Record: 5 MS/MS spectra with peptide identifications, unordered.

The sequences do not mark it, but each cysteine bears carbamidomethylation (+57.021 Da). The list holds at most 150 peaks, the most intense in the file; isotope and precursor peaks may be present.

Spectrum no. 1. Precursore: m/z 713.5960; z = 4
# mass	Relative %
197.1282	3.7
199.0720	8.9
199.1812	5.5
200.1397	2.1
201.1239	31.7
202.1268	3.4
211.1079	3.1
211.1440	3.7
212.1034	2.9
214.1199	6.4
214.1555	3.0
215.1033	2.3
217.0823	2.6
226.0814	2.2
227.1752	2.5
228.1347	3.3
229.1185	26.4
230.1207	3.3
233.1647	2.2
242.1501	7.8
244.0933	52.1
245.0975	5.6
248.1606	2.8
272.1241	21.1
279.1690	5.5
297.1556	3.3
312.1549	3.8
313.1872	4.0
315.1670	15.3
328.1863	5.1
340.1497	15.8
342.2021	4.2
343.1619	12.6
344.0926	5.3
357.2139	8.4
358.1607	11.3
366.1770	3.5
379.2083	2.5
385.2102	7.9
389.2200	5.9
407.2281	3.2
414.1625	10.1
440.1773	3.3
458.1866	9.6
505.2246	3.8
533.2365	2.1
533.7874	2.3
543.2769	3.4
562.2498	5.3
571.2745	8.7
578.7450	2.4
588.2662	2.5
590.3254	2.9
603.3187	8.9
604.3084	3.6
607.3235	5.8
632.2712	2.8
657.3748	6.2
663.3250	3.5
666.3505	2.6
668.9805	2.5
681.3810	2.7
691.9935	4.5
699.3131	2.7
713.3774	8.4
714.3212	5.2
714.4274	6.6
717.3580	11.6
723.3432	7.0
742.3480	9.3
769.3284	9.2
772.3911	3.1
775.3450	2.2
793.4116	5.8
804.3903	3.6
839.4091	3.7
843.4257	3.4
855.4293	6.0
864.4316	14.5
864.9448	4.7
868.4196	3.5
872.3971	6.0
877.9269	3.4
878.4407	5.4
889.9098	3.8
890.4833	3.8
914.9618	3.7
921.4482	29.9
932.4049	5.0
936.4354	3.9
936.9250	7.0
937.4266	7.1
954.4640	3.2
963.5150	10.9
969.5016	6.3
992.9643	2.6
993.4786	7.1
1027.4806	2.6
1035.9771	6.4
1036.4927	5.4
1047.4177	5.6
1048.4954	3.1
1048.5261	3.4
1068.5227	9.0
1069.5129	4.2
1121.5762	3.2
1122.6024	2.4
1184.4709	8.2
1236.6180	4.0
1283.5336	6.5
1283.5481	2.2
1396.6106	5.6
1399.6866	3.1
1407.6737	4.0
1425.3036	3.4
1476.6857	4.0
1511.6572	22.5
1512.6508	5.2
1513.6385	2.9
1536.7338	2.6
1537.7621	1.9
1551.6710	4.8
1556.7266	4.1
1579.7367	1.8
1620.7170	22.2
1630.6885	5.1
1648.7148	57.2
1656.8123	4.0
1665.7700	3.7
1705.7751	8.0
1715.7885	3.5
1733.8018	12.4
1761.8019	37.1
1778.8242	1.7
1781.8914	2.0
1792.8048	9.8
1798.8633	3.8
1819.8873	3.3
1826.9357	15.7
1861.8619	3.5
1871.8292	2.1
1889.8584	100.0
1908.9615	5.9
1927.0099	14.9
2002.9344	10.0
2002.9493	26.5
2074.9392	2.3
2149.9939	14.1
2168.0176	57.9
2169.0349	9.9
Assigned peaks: 226.0814 is b3-H2O+; 244.0933 is b3+; 245.0975 is b3+ M+1; 279.1690 is y2+; 315.1670 is a4+; 343.1619 is b4+; 389.2200 is y3-H2O+; 407.2281 is y3+; 440.1773 is b5-H2O+; 458.1866 is b5+; 543.2769 is a6+; 571.2745 is b6+; 657.3748 is y5+; 666.3505 is b7-H2O+; 723.3432 is y18+++; 772.3911 is y6+; 804.3903 is y13++; 877.9269 is y14++; 1027.4806 is y17-NH3++; 1035.9771 is y17++; 1236.6180 is y10+; 1399.6866 is y11+; 1536.7338 is y12+; 2149.9939 is y18-H2O+; 2168.0176 is y18+; 2169.0349 is y18+ M+1
Proposed peptide: DAGVDIIPSNDFAHYDHVLDHIQLF
How sure: fairly confident, 90%
Other contenders: -
Theoretical neutral mass: 2850.3613 Da
Organism: Sordaria macrospora

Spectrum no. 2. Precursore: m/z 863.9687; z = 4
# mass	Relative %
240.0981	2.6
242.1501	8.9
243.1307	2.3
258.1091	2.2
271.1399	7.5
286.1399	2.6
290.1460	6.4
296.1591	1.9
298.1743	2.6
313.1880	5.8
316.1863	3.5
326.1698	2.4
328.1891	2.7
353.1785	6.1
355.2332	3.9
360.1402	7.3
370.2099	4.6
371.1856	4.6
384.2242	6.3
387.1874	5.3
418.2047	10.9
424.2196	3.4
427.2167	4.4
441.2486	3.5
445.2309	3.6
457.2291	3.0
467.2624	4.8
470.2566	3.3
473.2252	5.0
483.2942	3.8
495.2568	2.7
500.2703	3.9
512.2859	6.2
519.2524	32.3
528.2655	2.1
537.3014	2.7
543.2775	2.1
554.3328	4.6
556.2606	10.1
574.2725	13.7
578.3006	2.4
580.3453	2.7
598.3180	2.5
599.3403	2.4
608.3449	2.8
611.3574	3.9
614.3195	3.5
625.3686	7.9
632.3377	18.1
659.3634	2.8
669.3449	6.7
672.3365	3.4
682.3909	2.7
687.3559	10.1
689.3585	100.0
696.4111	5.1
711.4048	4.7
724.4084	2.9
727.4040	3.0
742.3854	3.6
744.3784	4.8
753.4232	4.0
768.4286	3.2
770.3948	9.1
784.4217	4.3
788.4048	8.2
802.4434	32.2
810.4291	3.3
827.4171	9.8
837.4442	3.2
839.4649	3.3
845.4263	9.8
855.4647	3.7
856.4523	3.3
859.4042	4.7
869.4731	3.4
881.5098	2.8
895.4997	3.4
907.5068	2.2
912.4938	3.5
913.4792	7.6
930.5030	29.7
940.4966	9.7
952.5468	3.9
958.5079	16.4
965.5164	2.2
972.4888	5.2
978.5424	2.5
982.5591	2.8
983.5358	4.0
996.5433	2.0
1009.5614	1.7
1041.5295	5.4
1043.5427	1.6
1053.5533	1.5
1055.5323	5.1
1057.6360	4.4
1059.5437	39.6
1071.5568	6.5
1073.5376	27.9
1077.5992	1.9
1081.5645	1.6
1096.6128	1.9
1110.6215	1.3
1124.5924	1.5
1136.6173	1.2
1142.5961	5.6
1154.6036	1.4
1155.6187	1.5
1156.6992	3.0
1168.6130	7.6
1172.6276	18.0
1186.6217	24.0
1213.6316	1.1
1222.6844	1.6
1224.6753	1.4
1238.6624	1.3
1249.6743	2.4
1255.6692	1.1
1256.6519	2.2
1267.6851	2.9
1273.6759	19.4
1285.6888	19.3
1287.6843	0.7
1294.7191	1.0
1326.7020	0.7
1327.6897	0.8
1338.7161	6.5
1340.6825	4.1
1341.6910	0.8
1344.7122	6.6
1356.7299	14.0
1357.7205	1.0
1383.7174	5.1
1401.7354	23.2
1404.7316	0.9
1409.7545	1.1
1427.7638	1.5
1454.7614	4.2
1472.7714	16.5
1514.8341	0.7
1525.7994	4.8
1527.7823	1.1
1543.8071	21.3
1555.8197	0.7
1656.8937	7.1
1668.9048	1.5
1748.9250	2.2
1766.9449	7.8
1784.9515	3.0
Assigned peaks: 240.0981 is int. EQ-H2O; 242.1501 is int. QI; 258.1091 is int. EQ; 271.1399 is int. AAQ; 286.1399 is int. GID; 290.1460 is y2+; 298.1743 is b3-H2O+; 313.1880 is int. AQI; 316.1863 is b3+; 328.1891 is int. DIV; 355.2332 is int. IQI; 360.1402 is int. TEE; 370.2099 is int. QIQ; 384.2242 is int. AAQI; 387.1874 is int. TGID; 418.2047 is y3+; 427.2167 is b4-H2O+; 441.2486 is int. AQIQ; 445.2309 is b4+; 473.2252 is int. ITEE; 483.2942 is int. QIQI; 519.2524 is y4+; 556.2606 is b5-H2O+; 574.2725 is b5+; 578.3006 is y10-NH3++; 632.3377 is y5+; 659.3634 is a6+; 669.3449 is b6-H2O+; 672.3365 is y6-NH3+; 687.3559 is b6+; 689.3585 is y6+; 770.3948 is b7-H2O+; 788.4048 is b7+; 802.4434 is y7+; 827.4171 is b8-H2O+; 845.4263 is b8+; 912.4938 is y8-H2O+; 913.4792 is y8-NH3+; 930.5030 is y8+; 940.4966 is b9-H2O+; 958.5079 is b9+; 1041.5295 is y9-H2O+; 1055.5323 is b10-H2O+; 1059.5437 is y9+; 1073.5376 is b10+; 1168.6130 is b11-H2O+; 1172.6276 is y10+; 1186.6217 is b11+; 1255.6692 is y11-H2O+; 1256.6519 is y11-NH3+; 1267.6851 is b12-H2O+; 1273.6759 is y11+; 1285.6888 is b12+; 1326.7020 is y12-H2O+; 1327.6897 is y12-NH3+; 1338.7161 is b13-H2O+; 1344.7122 is y12+; 1356.7299 is b13+; 1383.7174 is y13-H2O+; 1401.7354 is y13+; 1409.7545 is b14-H2O+; 1427.7638 is b14+; 1454.7614 is y14-H2O+; 1472.7714 is y14+; 1525.7994 is y15-H2O+; 1543.8071 is y15+; 1555.8197 is b15+; 1656.8937 is y16+; 1668.9048 is b16+; 1766.9449 is y17-H2O+; 1784.9515 is y17+
Proposed peptide: TITEEITGIDIVAAQIQIAAGATLEQLGLTQDR
How sure: confident, 99%
Other contenders: -
Theoretical neutral mass: 3451.8410 Da
Organism: Sordaria macrospora

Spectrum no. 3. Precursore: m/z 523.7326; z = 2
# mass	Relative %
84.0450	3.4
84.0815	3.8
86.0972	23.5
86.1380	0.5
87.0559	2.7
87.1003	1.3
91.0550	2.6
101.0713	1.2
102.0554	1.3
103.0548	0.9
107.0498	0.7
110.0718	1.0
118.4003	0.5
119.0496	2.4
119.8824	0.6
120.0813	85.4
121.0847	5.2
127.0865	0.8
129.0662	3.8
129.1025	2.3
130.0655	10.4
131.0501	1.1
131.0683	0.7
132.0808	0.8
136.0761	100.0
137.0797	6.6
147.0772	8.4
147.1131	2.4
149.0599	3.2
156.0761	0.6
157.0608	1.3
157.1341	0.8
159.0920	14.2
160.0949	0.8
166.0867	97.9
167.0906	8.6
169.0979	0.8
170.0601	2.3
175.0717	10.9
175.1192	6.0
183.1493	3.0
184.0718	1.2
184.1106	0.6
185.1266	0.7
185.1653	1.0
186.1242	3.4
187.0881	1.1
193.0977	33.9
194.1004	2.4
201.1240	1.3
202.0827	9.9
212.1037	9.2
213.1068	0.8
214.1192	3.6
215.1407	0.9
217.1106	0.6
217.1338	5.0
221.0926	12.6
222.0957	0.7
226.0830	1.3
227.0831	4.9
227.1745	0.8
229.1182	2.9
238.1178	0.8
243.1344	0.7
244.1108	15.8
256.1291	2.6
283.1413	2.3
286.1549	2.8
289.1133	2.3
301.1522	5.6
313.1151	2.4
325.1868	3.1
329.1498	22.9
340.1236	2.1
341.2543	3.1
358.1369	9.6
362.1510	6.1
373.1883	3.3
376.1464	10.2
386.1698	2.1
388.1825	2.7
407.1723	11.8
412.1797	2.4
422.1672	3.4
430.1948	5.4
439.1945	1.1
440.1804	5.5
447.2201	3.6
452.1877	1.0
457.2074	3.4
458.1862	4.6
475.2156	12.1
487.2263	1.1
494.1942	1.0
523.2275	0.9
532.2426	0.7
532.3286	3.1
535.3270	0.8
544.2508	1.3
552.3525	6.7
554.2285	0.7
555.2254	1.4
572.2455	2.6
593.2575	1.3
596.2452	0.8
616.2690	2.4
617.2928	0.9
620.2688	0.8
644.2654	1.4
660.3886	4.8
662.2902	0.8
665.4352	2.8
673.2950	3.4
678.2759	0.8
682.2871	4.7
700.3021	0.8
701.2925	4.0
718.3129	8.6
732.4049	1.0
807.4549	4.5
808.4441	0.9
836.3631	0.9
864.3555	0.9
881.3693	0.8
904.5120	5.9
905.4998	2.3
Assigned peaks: 87.0559 is immonium N; 120.0813 is immonium F; 121.0847 is immonium F M+1; 136.0761 is immonium Y; 137.0797 is immonium Y M+1; 147.0772 is a2+; 157.0608 is b2-H2O+; 159.0920 is immonium W; 160.0949 is immonium W M+1; 166.0867 is y1+; 167.0906 is y1+ M+1; 175.0717 is b2+; 184.0718 is int. SN-H2O; 186.1242 is int. NV-CO; 193.0977 is int. GY-CO; 194.1004 is int. GY-CO M+1; 202.0827 is int. SN; 214.1192 is int. NV; 221.0926 is int. GY; 222.0957 is int. GY M+1; 283.1413 is int. SNV-H2O; 286.1549 is int. VW; 289.1133 is int. SSN; 301.1522 is int. SNV; 329.1498 is y2+; 358.1369 is b4-H2O+; 376.1464 is b4+; 386.1698 is y3+; 388.1825 is int. SSNV; 407.1723 is int. WGY; 447.2201 is a5+; 457.2074 is b5-H2O+; 458.1862 is b5-NH3+; 475.2156 is b5+; 487.2263 is int. SNVW; 572.2455 is y4+; 644.2654 is b6-NH3+; 700.3021 is b7-H2O+; 701.2925 is b7-NH3+; 718.3129 is b7+; 864.3555 is b8-NH3+; 881.3693 is b8+
Proposed peptide: SSSNVWGYF
How sure: confident, 99%
Other contenders: -
Theoretical neutral mass: 1045.4505 Da
Organism: Sordaria macrospora

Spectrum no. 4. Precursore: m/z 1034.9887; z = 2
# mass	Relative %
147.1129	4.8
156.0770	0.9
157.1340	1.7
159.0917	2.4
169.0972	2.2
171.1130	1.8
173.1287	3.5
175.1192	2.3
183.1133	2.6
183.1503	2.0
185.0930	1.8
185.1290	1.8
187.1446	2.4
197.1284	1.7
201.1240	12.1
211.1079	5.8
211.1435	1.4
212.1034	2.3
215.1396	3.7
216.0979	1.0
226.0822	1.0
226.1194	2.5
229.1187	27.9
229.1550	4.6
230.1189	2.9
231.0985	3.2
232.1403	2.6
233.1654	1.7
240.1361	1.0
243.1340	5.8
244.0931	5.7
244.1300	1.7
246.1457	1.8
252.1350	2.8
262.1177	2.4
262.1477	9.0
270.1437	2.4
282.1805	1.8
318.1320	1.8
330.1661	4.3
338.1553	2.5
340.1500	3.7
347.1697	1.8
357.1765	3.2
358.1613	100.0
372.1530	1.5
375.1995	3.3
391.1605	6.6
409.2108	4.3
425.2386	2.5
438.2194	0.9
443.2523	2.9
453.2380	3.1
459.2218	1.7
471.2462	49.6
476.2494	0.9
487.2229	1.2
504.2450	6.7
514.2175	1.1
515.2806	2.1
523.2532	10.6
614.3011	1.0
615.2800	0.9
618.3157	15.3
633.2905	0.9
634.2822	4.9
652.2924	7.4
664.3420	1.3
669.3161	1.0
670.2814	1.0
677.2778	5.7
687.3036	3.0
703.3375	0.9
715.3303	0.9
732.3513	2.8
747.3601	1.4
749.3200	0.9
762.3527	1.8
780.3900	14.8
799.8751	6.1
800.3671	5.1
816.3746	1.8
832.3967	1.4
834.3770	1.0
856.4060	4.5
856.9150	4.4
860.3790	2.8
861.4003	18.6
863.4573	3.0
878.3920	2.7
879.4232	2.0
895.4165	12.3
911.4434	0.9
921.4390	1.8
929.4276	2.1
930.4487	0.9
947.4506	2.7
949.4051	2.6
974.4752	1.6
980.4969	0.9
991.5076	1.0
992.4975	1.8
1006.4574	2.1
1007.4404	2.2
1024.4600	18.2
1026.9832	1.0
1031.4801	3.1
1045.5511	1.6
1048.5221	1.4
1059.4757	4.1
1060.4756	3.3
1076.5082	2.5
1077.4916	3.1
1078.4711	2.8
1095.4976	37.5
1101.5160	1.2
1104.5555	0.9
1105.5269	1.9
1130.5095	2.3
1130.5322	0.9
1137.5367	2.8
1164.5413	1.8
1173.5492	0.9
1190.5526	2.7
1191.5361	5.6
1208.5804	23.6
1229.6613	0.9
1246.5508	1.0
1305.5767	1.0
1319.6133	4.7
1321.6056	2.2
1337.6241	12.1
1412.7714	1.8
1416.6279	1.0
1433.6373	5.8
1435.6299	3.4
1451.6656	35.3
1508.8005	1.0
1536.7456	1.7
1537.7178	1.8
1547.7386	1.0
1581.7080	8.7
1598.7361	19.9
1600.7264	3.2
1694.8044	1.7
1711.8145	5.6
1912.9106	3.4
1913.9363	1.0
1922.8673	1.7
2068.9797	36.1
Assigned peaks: 147.1129 is y1+; 157.1340 is int. IA-CO; 185.1290 is int. IA; 201.1240 is a2+; 211.1079 is b2-H2O+; 215.1396 is int. LE-CO; 216.0979 is int. NE-CO; 226.0822 is int. NE-H2O; 229.1187 is b2+; 243.1340 is int. LE; 244.0931 is int. NE; 244.1300 is y2-H2O+; 262.1177 is int. FN; 330.1661 is a3+; 340.1500 is b3-H2O+; 357.1765 is int. NEI; 358.1613 is b3+; 391.1605 is int. FNE; 409.2108 is y3+; 443.2523 is a4+; 453.2380 is b4-H2O+; 471.2462 is b4+; 504.2450 is int. ELFN; 523.2532 is y4+; 618.3157 is b5+; 634.2822 is y5-H2O+; 652.2924 is y5+; 669.3161 is y11++; 715.3303 is b6-NH3+; 732.3513 is b6+; 780.3900 is y6+; 799.8751 is y13++; 856.4060 is y14++; 856.9150 is y14++ M+1; 861.4003 is b7+; 878.3920 is y7-NH3+; 895.4165 is y7+; 1006.4574 is y8-H2O+; 1007.4404 is y8-NH3+; 1024.4600 is y8+; 1077.4916 is y9-H2O+; 1078.4711 is y9-NH3+; 1095.4976 is y9+; 1208.5804 is y10+; 1319.6133 is y11-H2O+; 1337.6241 is y11+; 1451.6656 is y12+; 1581.7080 is y13-NH3+; 1598.7361 is y13+; 1694.8044 is y14-NH3+; 1711.8145 is y14+; 1922.8673 is b16+; 2068.9797 is precursor+
Proposed peptide: [Formyl]-SLELFNEIAEDKENFDK
How sure: fairly confident, 85%
Other contenders: -
Theoretical neutral mass: 2067.9637 Da
Organism: Sordaria macrospora

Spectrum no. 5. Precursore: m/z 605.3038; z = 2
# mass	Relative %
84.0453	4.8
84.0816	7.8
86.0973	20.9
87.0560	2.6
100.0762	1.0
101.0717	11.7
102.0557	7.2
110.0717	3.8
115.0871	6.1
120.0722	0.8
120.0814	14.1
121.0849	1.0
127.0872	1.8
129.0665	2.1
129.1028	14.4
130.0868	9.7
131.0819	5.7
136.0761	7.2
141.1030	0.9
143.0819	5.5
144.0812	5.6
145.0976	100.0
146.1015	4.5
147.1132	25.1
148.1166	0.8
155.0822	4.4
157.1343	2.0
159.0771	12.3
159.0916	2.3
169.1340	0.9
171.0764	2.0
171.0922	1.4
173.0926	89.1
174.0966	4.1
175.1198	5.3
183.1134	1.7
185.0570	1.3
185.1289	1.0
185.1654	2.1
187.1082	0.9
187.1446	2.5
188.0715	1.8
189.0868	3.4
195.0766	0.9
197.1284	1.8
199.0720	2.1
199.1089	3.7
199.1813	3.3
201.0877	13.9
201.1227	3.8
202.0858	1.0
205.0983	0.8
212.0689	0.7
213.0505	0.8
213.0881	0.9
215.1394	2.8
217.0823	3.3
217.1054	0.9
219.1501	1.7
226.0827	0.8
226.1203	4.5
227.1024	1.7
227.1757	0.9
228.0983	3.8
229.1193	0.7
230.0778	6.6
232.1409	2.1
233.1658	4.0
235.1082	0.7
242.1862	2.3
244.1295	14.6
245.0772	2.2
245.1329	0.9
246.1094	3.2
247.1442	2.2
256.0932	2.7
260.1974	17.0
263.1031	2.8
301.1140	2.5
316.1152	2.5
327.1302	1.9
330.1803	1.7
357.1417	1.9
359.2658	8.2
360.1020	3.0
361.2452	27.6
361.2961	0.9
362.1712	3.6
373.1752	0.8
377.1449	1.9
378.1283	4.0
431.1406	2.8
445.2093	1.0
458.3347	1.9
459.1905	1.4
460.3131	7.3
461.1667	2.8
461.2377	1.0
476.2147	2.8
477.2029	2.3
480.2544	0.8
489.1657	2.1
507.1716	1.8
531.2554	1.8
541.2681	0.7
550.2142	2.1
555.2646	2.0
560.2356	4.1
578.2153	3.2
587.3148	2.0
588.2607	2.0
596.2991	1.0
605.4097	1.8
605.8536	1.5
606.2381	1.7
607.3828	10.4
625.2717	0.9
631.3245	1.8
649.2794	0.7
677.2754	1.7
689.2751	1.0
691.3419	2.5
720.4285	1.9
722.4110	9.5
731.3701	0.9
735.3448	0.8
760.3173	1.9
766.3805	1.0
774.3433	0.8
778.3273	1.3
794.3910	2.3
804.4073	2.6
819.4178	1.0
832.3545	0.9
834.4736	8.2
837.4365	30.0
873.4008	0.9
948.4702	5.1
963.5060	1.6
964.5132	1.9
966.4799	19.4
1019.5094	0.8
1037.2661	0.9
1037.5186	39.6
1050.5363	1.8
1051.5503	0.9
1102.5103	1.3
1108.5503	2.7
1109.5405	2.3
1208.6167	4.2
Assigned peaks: 84.0453 is immonium E-H2O; 84.0816 is immonium K-NH3; 86.0973 is immonium L/I; 102.0557 is immonium E; 115.0871 is int. AA-CO; 120.0814 is immonium F; 121.0849 is immonium F M+1; 129.1028 is y1-H2O+; 130.0868 is y1-NH3+; 143.0819 is int. AA; 145.0976 is a2+; 146.1015 is a2+ M+1; 147.1132 is y1+; 148.1166 is y1+ M+1; 155.0822 is b2-H2O+; 173.0926 is b2+; 174.0966 is b2+ M+1; 183.1134 is int. VT-H2O; 187.1446 is int. TL-CO; 197.1284 is int. TL-H2O; 201.0877 is int. AE; 201.1227 is int. VT; 215.1394 is int. TL; 217.0823 is int. EN[Deamidated]-CO; 219.1501 is int. FV-CO; 226.1203 is b3-H2O+; 235.1082 is int. DF-CO; 242.1862 is y2-H2O+; 244.1295 is b3+; 245.0772 is int. EN[Deamidated]; 245.1329 is b3+ M+1; 247.1442 is int. FV; 260.1974 is y2+; 263.1031 is int. DF; 316.1152 is int. AEN[Deamidated]; 360.1020 is int. EN[Deamidated]D; 361.2452 is y3+; 362.1712 is int. DFV; 373.1752 is b4+; 378.1283 is int. N[Deamidated]DF; 431.1406 is int. AEN[Deamidated]D; 460.3131 is y4+; 507.1716 is int. EN[Deamidated]DF; 596.2991 is precursor-H2O++; 607.3828 is y5+; 722.4110 is y6+; 837.4365 is y7+; 948.4702 is y8-H2O+; 966.4799 is y8+; 1019.5094 is y9-H2O+; 1037.5186 is y9+; 1108.5503 is y10+
Proposed peptide: TAAEN[Deamidated]DFVTLK
How sure: confident, 99%
Other contenders: -
Theoretical neutral mass: 1208.5925 Da
Organism: Homo sapiens

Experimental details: Sampled organism(s): Sordaria macrospora. The study establishes TurboID-based proximity labeling (BioID) in the filamentous fungus Sordaria macrospora, using the STRIPAK complex interactor SCI1 as bait. Four biological replicates of a deletion strain complemented with SCI1-TurboID and four of a control strain expressing free TurboID were biotin-boosted, and biotinylated proteins were affinity-enriched and quantified label-free. The sample was digested using trypsin. The spectra were recorded on Q Exactive HF. Peaks come from MaxQuant's processed lists, in which most multiply charged fragments are given as 1+.